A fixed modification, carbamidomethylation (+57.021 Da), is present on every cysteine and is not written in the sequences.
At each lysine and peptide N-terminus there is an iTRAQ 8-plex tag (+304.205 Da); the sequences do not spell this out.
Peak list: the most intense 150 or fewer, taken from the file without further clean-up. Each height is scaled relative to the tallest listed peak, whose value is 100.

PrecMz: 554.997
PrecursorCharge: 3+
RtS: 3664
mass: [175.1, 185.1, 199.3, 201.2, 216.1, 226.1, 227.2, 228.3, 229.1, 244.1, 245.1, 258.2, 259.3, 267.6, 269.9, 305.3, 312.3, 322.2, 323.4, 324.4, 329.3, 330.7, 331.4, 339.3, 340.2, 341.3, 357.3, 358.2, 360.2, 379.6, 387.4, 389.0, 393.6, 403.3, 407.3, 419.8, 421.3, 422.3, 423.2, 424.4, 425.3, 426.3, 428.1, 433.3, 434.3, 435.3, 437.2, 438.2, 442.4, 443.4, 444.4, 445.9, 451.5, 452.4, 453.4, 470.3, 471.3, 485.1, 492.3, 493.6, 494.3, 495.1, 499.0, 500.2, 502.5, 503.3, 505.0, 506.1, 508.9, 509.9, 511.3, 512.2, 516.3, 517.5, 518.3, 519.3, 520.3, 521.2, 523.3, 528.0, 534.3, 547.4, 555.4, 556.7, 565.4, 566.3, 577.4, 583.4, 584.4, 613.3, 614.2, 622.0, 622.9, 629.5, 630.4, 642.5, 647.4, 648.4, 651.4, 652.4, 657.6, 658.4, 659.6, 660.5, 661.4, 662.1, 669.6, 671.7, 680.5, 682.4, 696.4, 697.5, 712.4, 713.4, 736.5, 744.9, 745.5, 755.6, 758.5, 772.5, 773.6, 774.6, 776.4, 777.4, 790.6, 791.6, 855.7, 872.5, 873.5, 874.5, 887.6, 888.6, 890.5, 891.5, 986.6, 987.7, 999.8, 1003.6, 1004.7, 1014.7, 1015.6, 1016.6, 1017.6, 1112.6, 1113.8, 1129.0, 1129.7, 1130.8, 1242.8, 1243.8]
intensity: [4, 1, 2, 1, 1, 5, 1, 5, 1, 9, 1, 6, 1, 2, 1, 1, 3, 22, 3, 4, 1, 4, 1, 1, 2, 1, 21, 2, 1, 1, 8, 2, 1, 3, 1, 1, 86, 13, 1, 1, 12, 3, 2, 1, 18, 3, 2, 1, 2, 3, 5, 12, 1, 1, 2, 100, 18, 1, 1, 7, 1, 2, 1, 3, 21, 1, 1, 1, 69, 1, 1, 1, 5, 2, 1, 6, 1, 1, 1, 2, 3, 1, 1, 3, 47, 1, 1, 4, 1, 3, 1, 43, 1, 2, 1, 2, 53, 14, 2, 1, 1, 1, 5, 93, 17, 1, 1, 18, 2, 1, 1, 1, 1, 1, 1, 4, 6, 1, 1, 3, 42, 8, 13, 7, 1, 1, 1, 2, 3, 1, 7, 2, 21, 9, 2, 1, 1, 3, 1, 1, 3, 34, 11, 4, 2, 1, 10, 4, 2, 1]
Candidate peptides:
1. ELIINEILVM[Oxidation]R (0.99)
PTMs: oxidation on M10
Elemental formula: C67[13C]7H131N18[15N]O21S
Calculated mass: 1661.9693 Da
Cleavages seen: 9 of 10
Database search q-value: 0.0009
Neutral mass: 1661.969 Da
Residues the ladder does not order: none
What each peak is: b3 = 660.5 | y3 = 421.3 | b6(2+) = 508.9 | y5 = 647.4 | b7(2+) = 565.4 | b8(2+) = 622.0 | b4 = 773.6 | b6 = 1016.6 | y2 = 322.2 | y7 = 890.5 | y8(2+) = 502.5 | b1 = 434.3 | b9(2+) = 671.7 | b3 13C = 661.4 | y5 13C = 648.4 | y3 13C = 422.3 | y6 = 776.4 | y7(2+) = 445.9 | b6 13C = 1017.6 | b7 = 1129.7 | y7 13C = 891.5 | b4 13C = 774.6 | b5 = 887.6 | y6 13C = 777.4 | y4-18 = 516.3 | b5(2+) = 444.4 | y5(2+) = 324.4 | b7 13C = 1130.8 | y1 = 175.1 | y4 = 534.3 | y7-17 = 873.5 | y8 = 1003.6 | y3-18 = 403.3 | y7-18 = 872.5 | b3-18 = 642.5 | b5 13C = 888.6 | y4-18 13C = 517.5 | y8 13C = 1004.7 | y7-17 13C = 874.5

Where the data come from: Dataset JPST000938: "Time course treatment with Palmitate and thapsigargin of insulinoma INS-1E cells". Origin (species): Rattus rattus. Sample conditions: material: INS-1E insulinoma cells; strain: INS-1E. The proteins had been digested by trypsin. Instrument: LTQ Orbitrap Velos, CID. Fragment tolerance: 0.5 m/z.